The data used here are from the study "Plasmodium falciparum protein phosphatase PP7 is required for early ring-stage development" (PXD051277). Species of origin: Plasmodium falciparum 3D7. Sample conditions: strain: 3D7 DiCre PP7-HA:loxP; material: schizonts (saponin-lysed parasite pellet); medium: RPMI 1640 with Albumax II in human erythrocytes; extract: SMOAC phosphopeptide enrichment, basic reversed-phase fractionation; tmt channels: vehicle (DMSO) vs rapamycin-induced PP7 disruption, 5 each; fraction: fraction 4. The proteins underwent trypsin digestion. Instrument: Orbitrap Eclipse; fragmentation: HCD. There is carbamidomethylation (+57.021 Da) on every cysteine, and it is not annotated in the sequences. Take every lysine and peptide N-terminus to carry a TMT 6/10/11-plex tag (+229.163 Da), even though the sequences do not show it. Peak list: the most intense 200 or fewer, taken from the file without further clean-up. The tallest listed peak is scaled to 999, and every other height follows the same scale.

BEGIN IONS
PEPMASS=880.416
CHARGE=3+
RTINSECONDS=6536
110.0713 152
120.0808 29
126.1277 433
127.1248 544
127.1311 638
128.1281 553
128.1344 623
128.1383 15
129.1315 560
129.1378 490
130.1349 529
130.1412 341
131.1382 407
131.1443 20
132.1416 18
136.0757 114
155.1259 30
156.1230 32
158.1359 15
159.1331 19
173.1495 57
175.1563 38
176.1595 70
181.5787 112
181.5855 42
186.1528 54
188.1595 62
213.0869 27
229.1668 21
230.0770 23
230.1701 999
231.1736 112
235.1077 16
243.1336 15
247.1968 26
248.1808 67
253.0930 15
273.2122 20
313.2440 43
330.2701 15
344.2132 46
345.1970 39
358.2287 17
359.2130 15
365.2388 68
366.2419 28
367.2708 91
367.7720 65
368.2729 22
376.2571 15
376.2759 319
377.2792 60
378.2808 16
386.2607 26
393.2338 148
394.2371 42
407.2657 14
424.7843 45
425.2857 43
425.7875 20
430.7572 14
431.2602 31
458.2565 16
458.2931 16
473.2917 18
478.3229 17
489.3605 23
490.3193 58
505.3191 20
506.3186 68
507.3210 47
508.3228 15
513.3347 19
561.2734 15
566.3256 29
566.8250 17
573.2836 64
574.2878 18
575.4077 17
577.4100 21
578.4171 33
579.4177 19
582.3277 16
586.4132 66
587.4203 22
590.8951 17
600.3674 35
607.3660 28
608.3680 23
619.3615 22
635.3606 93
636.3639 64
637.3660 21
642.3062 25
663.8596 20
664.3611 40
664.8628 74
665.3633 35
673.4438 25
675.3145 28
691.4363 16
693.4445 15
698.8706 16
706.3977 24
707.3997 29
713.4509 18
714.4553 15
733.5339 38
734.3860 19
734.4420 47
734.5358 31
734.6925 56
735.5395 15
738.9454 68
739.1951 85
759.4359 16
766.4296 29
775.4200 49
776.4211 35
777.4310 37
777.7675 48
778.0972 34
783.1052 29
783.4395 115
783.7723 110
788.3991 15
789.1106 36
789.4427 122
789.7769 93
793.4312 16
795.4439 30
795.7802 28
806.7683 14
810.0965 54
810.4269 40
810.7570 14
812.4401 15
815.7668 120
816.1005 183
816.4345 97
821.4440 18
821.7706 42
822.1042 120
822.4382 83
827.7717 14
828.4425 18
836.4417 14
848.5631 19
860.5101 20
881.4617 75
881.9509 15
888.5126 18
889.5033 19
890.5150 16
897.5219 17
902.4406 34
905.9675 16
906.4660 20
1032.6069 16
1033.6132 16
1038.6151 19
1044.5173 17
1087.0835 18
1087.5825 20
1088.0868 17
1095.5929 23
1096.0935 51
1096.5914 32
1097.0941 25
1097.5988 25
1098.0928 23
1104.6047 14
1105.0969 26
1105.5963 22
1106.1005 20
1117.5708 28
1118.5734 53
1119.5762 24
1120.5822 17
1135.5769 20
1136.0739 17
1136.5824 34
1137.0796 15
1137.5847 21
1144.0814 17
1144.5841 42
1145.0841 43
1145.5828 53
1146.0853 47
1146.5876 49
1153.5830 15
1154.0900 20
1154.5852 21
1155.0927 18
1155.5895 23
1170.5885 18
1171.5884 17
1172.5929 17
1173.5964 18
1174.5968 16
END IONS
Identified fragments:
230.1701	intact tag
127.1311	reporter ion
128.1344	reporter ion
129.1315	reporter ion
128.1281	reporter ion
127.1248	reporter ion
130.1349	reporter ion
129.1378	reporter ion
126.1277	reporter ion
131.1382	reporter ion
130.1412	reporter ion
376.2759	y(1)
393.2338	b(1)
136.0757	imm Y
231.1736	intact tag iso1
635.3606	b(3)
367.2708	y(2)++
365.2388	a(1)
506.3186	b(2)
367.7720	y(2)++ iso1
636.3639	b(3) iso1
377.2792	y(1) iso1
775.4200	b(5)-H3PO4
507.3210	b(2) iso1
424.7843	y(3)++
425.2857	y(3)++ iso1
394.2371	b(1) iso1
733.5339	y(2)
776.4211	b(5)-H3PO4 iso1
734.5358	y(2) iso1
607.3660	a(3)
366.2419	a(1) iso1
1117.5708	b(8)-H3PO4
706.3977	b(4)
608.3680	a(3) iso1
368.2729	y(2)++ iso2
637.3660	b(3) iso2
131.1443	reporter ion
425.7875	y(3)++ iso2
663.8596	y(7)-H3PO4++
848.5631	y(3)
132.1416	reporter ion iso1
473.2917	y(4)-H2O++
478.3229	a(2)
582.3277	y(6)-H3PO4++
1033.6132	y(5)-H3PO4 iso1
378.2808	y(1) iso2
1032.6069	y(5)-H3PO4
128.1383	reporter ion
508.3228	b(2) iso2
735.5395	y(2) iso2
Likeliest peptide: YLEAS(ph)INDYMS(ph)DDKK (medium); or YLEAS(ph)INDY(ph)MSDDKK (very low); or YLEASINDY(ph)MS(ph)DDKK (very low)
Organism: Plasmodium falciparum